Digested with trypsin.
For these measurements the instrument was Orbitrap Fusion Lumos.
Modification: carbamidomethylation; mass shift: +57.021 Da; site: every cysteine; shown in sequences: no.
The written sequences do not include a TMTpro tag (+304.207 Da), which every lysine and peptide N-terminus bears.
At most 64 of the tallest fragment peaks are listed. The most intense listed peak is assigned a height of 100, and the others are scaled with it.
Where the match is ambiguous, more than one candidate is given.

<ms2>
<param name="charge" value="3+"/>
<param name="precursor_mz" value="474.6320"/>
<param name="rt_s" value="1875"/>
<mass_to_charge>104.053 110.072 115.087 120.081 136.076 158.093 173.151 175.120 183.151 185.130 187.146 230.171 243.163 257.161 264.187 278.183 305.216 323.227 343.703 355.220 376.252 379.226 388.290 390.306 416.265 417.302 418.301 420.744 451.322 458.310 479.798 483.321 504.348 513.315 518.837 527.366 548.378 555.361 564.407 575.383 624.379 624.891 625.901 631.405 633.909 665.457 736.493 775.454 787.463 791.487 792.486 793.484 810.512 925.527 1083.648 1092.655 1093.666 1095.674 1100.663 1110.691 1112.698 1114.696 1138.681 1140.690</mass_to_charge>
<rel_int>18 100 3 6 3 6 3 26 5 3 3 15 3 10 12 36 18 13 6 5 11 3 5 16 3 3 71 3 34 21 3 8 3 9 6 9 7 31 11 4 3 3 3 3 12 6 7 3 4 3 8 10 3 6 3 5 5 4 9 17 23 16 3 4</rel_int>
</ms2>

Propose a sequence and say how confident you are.
LHMATLK
Reliability: 99%

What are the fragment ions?
104.053 → imm(M)
110.072 → imm(H)
278.183 → b2^2
305.216 → tag ion
343.703 → b3^2
379.226 → b4^2
390.306 → a1
418.301 → b1
420.744 → b5-H2O^2
451.322 → y1
527.366 → a2
555.361 → b2
564.407 → y2
665.457 → y3
736.493 → y4

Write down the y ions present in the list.
y1, y2, y3 and y4.

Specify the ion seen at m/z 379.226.
Identity of m/z 379.226: b4^2 - the first 4 residues (LHMA), charge 2+.

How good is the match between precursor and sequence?
theoretical_mz=474.6313; error=+1.4 ppm.